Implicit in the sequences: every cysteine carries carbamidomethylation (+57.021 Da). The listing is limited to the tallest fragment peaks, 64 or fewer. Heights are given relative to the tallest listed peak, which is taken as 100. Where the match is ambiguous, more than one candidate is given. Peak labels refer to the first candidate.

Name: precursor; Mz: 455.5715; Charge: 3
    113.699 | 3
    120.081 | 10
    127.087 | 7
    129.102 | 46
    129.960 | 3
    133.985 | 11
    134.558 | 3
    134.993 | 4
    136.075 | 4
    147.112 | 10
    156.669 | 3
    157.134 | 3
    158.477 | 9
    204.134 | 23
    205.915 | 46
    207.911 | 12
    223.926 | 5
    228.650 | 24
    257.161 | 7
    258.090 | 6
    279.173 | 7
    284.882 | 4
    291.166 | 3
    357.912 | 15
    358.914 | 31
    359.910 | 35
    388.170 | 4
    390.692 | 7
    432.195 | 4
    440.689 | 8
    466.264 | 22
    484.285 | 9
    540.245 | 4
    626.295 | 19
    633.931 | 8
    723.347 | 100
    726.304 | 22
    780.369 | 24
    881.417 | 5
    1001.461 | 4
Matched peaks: 129.102 y1-H2O+, 136.075 imm. Y, 147.112 y1+, 204.134 y2+, 390.692 y7++, 466.264 y4+, 484.285 b5+, 626.295 y5+, 723.347 y6+, 780.369 y7+, 881.417 y8+
Peptide call: AKNGITGPCYVGK, confident
Modified residues: only the fixed ones | Formula: C59H97N17O18S | Precursor error: +0.6 ppm | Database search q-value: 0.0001 | Taxon: Escherichia coli

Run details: The specimen is from Escherichia coli. Experimental condition: strain: chi1488 (minicell-producing); material: minicells (cell poles); extract: anti-GFP pull-down of MS2-GFP-bound RNA, on-bead tryptic digest. Proteins were digested with trypsin. Measured on Q Exactive Plus. Peaks come from MaxQuant's processed lists, in which most multiply charged fragments are given as 1+.